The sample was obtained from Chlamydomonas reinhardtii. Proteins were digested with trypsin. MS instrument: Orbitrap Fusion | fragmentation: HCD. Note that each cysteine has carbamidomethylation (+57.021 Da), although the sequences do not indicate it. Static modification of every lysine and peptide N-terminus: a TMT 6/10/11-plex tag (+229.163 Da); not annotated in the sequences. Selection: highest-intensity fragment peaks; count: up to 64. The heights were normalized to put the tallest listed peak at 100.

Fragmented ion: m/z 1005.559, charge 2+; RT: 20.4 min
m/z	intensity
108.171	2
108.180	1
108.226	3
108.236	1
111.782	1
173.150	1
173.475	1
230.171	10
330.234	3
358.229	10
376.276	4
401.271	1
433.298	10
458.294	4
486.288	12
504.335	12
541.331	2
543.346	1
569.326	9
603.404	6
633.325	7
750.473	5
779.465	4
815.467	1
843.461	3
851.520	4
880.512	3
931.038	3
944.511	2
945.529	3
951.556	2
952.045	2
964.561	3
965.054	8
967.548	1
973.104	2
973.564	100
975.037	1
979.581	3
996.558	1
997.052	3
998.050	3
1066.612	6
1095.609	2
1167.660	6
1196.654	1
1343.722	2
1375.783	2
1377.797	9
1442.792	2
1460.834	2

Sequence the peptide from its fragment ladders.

From precursor m/z 1005.559 and charge 2+, the neutral mass comes to 2009.103 Da.

y series, read from the C-terminus, starting from water plus a proton (19.018):
y1 376.276: +357.258 = K(+229.16)
y2 433.298: +57.022 = G
y3 504.335: +71.037 = A
y4 603.404: +99.069 = V
y5 750.473: +147.069 = F
y6 851.520: +101.047 = T
y7 979.581: +128.061 = Q
y8 1066.612: +87.031 = S
y9 1167.660: +101.048 = T
y11 1377.797: +210.137 = maybe L/I + P; order not shown
Remaining mass between the last y ion and MH+: 632.31 = a gap of unknown composition

With a proton (1.007) as the starting point, the b ladder from the N-terminus reads:
b1 358.229: +357.222 = Q with the terminal +229.16
b2 486.288: +128.059 = Q
b3 633.325: +147.037 = M(+15.99)
b5 843.461: +210.136 = maybe L/I + P; order not shown
b6 944.511: +101.050 = T

Combined: QQM[Oxidation](210.136 Da)TSQTFVAGK. These steps give only the mass of each gap.

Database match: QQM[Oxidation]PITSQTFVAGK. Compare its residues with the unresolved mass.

210.136: PI, 210.137 by calculation
Peptide mass: 2009.102 Da (calculated).

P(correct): 99%
Marked peaks:
973.564  parent-64^2
486.288  b2
504.335  y3
433.298  y2
230.171  tag ion
358.229  b1
1377.797  y11
569.326  b3-64
633.325  b3
1167.660  y9
603.404  y4
1066.612  y8
750.473  y5
851.520  y6
779.465  b5-64
458.294  a2
376.276  y1
330.234  a1
880.512  b6-64
843.461  b5
997.052  parent-17^2
979.581  y7
1460.834  y12-64
1095.609  b8-64
1442.792  b11-64
944.511  b6
1343.722  b10-64
967.548  b7-64
815.467  a5
1196.654  b9-64
996.558  parent-18^2